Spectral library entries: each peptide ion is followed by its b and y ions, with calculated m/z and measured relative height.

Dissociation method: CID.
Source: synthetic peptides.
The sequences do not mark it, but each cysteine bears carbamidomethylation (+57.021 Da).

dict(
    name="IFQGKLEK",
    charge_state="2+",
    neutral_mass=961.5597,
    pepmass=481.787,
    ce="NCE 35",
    peak_list={
    147.113: (6, "y_1+"),
    259.171: (1, "y_4++"),
    261.160: (31, "b_2+"),
    276.155: (8, "y_2+"),
    344.213: (3, "b_6++"),
    351.711: (13, "y_6++"),
    389.239: (17, "y_3+"),
    408.734: (3, "b_7++"),
    425.245: (83, "y_7++"),
    446.240: (6, "b_4+"),
    517.334: (3, "y_4+"),
    574.356: (58, "y_5+"),
    687.419: (6, "b_6+"),
    702.414: (100, "y_6+"),
    816.461: (18, "b_7+"),
    849.483: (19, "y_7+")
}
)

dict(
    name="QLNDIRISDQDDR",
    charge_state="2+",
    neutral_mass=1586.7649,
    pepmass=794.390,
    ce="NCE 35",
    peak_list={
    290.146: (72, "y_2+"),
    533.231: (83, "y_4+"),
    559.283: (100, "y_9++"),
    648.258: (11, "y_5+"),
    707.334: (11, "b_12++"),
    730.360: (33, "y_12++"),
    735.290: (17, "y_6+"),
    740.405: (11, "b_6+"),
    1055.548: (67, "b_9+"),
    1117.560: (11, "y_9+"),
    1298.634: (50, "b_11+"),
    1413.661: (17, "b_12+")
}
)

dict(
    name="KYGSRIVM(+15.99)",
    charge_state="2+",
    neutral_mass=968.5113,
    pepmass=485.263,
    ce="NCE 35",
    peak_list={
    166.053: (7, "y_1+"),
    265.122: (4, "y_2+"),
    292.166: (7, "b_2+"),
    353.206: (4, "b_6++"),
    402.740: (19, "b_7++"),
    421.215: (6, "y_7++"),
    436.219: (2, "b_4+"),
    534.307: (1, "y_4+"),
    592.320: (2, "b_5+"),
    621.339: (4, "y_5+"),
    678.360: (58, "y_6+"),
    705.404: (2, "b_6+"),
    804.473: (10, "b_7+"),
    841.424: (100, "y_7+")
}
)

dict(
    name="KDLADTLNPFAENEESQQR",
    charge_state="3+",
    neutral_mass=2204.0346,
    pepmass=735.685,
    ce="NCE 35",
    peak_list={
    244.129: (2, "b_2+"),
    303.178: (31, "y_2+"),
    357.213: (2, "b_3+"),
    388.680: (1, "y_6++"),
    428.250: (4, "b_4+"),
    431.236: (22, "y_3+"),
    436.230: (4, "b_8++"),
    445.702: (8, "y_7++"),
    484.756: (16, "b_9++"),
    510.223: (13, "y_8++"),
    518.268: (63, "y_4+"),
    543.277: (10, "b_5+"),
    545.742: (5, "y_9++"),
    558.290: (21, "b_10++"),
    593.809: (46, "b_11++"),
    619.276: (4, "y_10++"),
    644.325: (11, "b_6+"),
    647.311: (64, "y_5+"),
    658.330: (53, "b_12++"),
    667.802: (65, "y_11++"),
    715.352: (44, "b_13++"),
    724.824: (100, "y_12++"),
    757.409: (30, "b_7+"),
    776.353: (26, "y_6+"),
    779.873: (90, "b_14++"),
    781.366: (21, "y_13++"),
    831.890: (5, "y_14++"),
    844.394: (65, "b_15++"),
    871.452: (70, "b_8+"),
    887.910: (30, "b_16++"),
    889.403: (10, "y_15++"),
    890.396: (30, "y_7+"),
    951.939: (57, "b_17++"),
    968.505: (2, "b_9+"),
    1015.969: (42, "b_18++"),
    1019.439: (20, "y_8+"),
    1038.977: (2, "y_18++"),
    1090.476: (19, "y_9+"),
    1115.573: (12, "b_10+"),
    1186.610: (12, "b_11+"),
    1237.544: (1, "y_10+"),
    1315.653: (7, "b_12+"),
    1334.597: (2, "y_11+")
}
)

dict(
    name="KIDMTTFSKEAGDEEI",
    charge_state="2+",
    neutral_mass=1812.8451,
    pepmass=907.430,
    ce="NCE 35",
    peak_list={
    357.213: (16, "b_3+"),
    390.187: (5, "y_3+"),
    445.709: (2, "y_8++"),
    488.254: (12, "b_4+"),
    489.225: (5, "y_9++"),
    505.214: (4, "y_4+"),
    526.776: (2, "b_9++"),
    562.235: (5, "y_5+"),
    562.759: (4, "y_10++"),
    589.301: (18, "b_5+"),
    591.297: (4, "b_10++"),
    613.283: (12, "y_11++"),
    626.816: (7, "b_11++"),
    633.273: (16, "y_6+"),
    655.326: (9, "b_12++"),
    663.807: (9, "y_12++"),
    690.349: (14, "b_6+"),
    712.840: (60, "b_13++"),
    729.327: (5, "y_13++"),
    762.315: (18, "y_7+"),
    777.361: (47, "b_14++"),
    837.417: (51, "b_7+"),
    841.883: (100, "b_15++"),
    843.382: (37, "y_15++"),
    890.410: (44, "y_8+"),
    924.450: (19, "b_8+"),
    977.442: (40, "y_9+"),
    1052.544: (32, "b_9+"),
    1124.511: (28, "y_10+"),
    1181.587: (23, "b_10+"),
    1225.558: (32, "y_11+"),
    1252.624: (44, "b_11+"),
    1309.646: (16, "b_12+"),
    1326.606: (19, "y_12+"),
    1424.673: (33, "b_13+"),
    1457.646: (26, "y_13+"),
    1553.715: (4, "b_14+"),
    1572.673: (18, "y_14+"),
    1685.757: (9, "y_15+")
}
)

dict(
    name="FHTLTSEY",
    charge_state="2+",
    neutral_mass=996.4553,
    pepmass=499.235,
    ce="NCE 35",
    peak_list={
    182.081: (47, "y_1+"),
    285.135: (4, "b_2+"),
    311.124: (5, "y_2+"),
    386.182: (5, "b_3+"),
    398.156: (12, "y_3+"),
    408.698: (15, "b_7++"),
    425.701: (2, "y_7++"),
    600.314: (15, "b_5+"),
    612.288: (1, "y_5+"),
    687.346: (11, "b_6+"),
    713.335: (4, "y_6+"),
    816.389: (100, "b_7+")
}
)

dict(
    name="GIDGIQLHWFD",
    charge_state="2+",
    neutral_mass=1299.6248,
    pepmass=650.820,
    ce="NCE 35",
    peak_list={
    281.113: (8, "y_2+"),
    286.140: (11, "b_3+"),
    343.161: (9, "b_4+"),
    423.201: (3, "y_6++"),
    456.245: (26, "b_5+"),
    467.193: (12, "y_3+"),
    479.743: (3, "y_7++"),
    508.253: (4, "y_8++"),
    510.767: (8, "b_9++"),
    565.767: (38, "y_9++"),
    584.304: (100, "b_6+"),
    604.251: (41, "y_4+"),
    622.309: (22, "y_10++"),
    697.388: (20, "b_7+"),
    717.336: (35, "y_5+"),
    834.447: (26, "b_8+"),
    845.394: (78, "y_6+"),
    958.478: (11, "y_7+"),
    1015.500: (18, "y_8+"),
    1020.526: (26, "b_9+"),
    1130.526: (32, "y_9+"),
    1167.595: (7, "b_10+")
}
)

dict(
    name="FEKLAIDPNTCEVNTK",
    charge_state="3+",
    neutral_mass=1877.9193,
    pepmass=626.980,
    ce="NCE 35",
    peak_list={
    248.160: (3, "y_2+"),
    277.118: (5, "b_2+"),
    362.203: (8, "y_3+"),
    375.676: (5, "y_6++"),
    405.213: (3, "b_3+"),
    409.226: (16, "b_7++"),
    426.200: (15, "y_7++"),
    457.753: (5, "b_8++"),
    461.272: (8, "y_4+"),
    483.221: (2, "y_8++"),
    514.774: (13, "b_9++"),
    518.297: (5, "b_4+"),
    531.748: (77, "y_9++"),
    565.298: (11, "b_10++"),
    589.334: (68, "b_5+"),
    590.314: (27, "y_5+"),
    645.803: (5, "y_11++"),
    681.322: (5, "y_12++"),
    702.419: (40, "b_6+"),
    709.835: (3, "b_12++"),
    737.864: (3, "y_13++"),
    750.345: (27, "y_6+"),
    759.369: (10, "b_13++"),
    801.911: (16, "y_14++"),
    816.390: (15, "b_14++"),
    817.445: (100, "b_7+"),
    851.393: (15, "y_7+"),
    866.433: (6, "y_15++"),
    965.436: (3, "y_8+"),
    1028.541: (8, "b_9+"),
    1062.488: (5, "y_9+")
}
)

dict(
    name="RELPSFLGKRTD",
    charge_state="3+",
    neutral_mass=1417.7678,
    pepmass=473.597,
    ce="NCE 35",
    peak_list={
    235.092: (2, "y_2+"),
    248.648: (1, "b_4++"),
    260.148: (2, "y_4++"),
    286.151: (2, "b_2+"),
    288.659: (12, "y_5++"),
    292.164: (2, "b_5++"),
    345.201: (24, "y_6++"),
    365.698: (1, "b_6++"),
    391.194: (8, "y_3+"),
    399.235: (12, "b_3+"),
    418.735: (14, "y_7++"),
    422.240: (4, "b_7++"),
    450.751: (8, "b_8++"),
    462.251: (15, "y_8++"),
    510.777: (4, "y_9++"),
    519.289: (10, "y_4+"),
    567.319: (5, "y_10++"),
    576.310: (100, "y_5+"),
    583.320: (33, "b_5+"),
    592.849: (4, "b_10++"),
    631.841: (3, "y_11++"),
    643.372: (2, "b_11++"),
    689.394: (23, "y_6+"),
    730.388: (64, "b_6+"),
    836.462: (3, "y_7+"),
    843.472: (4, "b_7+"),
    900.494: (2, "b_8+"),
    923.495: (1, "y_8+")
}
)

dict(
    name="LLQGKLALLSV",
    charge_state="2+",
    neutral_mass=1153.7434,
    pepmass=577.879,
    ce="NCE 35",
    peak_list={
    205.118: (22, "y_2+"),
    227.175: (12, "b_2+"),
    270.679: (2, "b_5++"),
    318.202: (9, "y_3+"),
    355.234: (7, "b_3+"),
    362.739: (1, "b_7++"),
    372.255: (1, "y_7++"),
    412.255: (3, "b_4+"),
    419.281: (4, "b_8++"),
    431.286: (13, "y_4+"),
    464.795: (31, "y_9++"),
    475.823: (10, "b_9++"),
    502.324: (4, "y_5+"),
    519.340: (54, "b_10++"),
    521.337: (10, "y_10++"),
    540.350: (100, "b_5+"),
    615.408: (2, "y_6+"),
    653.434: (4, "b_6+"),
    724.472: (24, "b_7+"),
    743.503: (3, "y_7+"),
    800.524: (17, "y_8+"),
    837.556: (21, "b_8+"),
    928.583: (20, "y_9+"),
    950.640: (50, "b_9+"),
    1037.672: (8, "b_10+")
}
)

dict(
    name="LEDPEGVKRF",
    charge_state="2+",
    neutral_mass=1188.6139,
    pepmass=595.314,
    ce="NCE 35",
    peak_list={
    243.134: (6, "b_2+"),
    303.690: (1, "y_5++"),
    322.187: (3, "y_2+"),
    358.161: (14, "b_3+"),
    368.211: (1, "y_6++"),
    416.737: (100, "y_7++"),
    450.282: (7, "y_3+"),
    474.251: (38, "y_8++"),
    512.775: (6, "b_9++"),
    538.772: (7, "y_9++"),
    549.351: (1, "y_4+"),
    584.256: (3, "b_5+"),
    606.372: (13, "y_5+"),
    735.415: (3, "y_6+"),
    740.346: (4, "b_7+"),
    832.468: (33, "y_7+"),
    947.495: (8, "y_8+")
}
)